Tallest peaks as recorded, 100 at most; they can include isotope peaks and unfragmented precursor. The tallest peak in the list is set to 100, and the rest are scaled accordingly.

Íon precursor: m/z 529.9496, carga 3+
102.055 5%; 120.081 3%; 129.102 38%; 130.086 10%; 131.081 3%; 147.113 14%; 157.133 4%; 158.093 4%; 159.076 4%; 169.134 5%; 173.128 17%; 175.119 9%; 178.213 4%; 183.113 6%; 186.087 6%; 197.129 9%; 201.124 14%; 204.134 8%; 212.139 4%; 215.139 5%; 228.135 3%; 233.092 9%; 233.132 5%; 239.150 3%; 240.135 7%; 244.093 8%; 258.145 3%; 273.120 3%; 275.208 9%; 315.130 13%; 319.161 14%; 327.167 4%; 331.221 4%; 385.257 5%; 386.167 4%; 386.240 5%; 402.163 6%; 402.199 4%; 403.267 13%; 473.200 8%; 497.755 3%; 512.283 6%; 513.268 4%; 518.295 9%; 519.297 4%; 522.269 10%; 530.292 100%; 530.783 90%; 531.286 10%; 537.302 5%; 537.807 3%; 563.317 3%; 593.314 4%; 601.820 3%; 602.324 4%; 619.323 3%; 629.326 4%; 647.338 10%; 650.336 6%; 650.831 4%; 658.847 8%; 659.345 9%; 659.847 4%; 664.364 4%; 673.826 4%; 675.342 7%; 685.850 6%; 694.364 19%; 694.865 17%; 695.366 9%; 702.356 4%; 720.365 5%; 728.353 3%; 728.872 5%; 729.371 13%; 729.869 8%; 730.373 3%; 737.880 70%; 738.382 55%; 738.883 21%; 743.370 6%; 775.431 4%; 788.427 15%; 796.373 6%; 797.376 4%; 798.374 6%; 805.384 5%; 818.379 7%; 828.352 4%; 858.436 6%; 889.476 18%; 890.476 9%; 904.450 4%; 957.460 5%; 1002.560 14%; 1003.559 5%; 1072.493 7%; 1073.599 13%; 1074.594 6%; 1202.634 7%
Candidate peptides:
1. ISANEAINKEN(deam)QKK (prob. 0.99)
PTMs: deamidation on N11
Molecular formula: C66H114N20O25
Share of listed intensity explained: 57%
Cleavages seen: 13 of 13
Stretches of unproven order: none
Interpreted peaks:
737.880 y13^2
738.382 y13^2 M+1
129.102 y1-H2O
738.883 y13^2 M+2
694.364 y12^2
889.476 y7
173.128 a2
694.865 y12^2 M+1
201.124 b2
147.113 y1
1002.560 y8
1073.599 y9
729.371 y13-NH3^2
403.267 y3
315.130 int ANE
130.086 y1-NH3
647.338 y5
275.208 y2
518.295 y4
890.476 y7 M+1
695.366 y12^2 M+2
659.345 y11^2 M+1
658.847 y11^2
729.869 y13-NH3^2 M+1
244.093 int NE
240.135 int KE-H2O
1202.634 y10
402.163 int SANE
183.113 b2-H2O
650.336 y11-NH3^2
186.087 int AN
685.850 y12-NH3^2
1074.594 y9 M+1
385.257 y3-H2O
537.302 y9^2
386.240 y3-NH3
102.055 immonium E
1003.559 y8 M+1
728.872 y13-H2O^2
159.076 int SA
386.167 int ANEA
650.831 y11-NH3^2 M+1
158.093 int AN-CO
519.297 y4 M+1
659.847 y11^2 M+2
602.324 y10^2 M+1
775.431 y6
629.326 y5-H2O
228.135 int IN
131.081 int SA-CO
601.820 y10^2
258.145 int KE
537.807 y9^2 M+1
273.120 int SAN
730.373 y13-NH3^2 M+2

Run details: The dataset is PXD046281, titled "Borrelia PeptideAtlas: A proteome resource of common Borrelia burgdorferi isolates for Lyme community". Organism: Borreliella burgdorferi.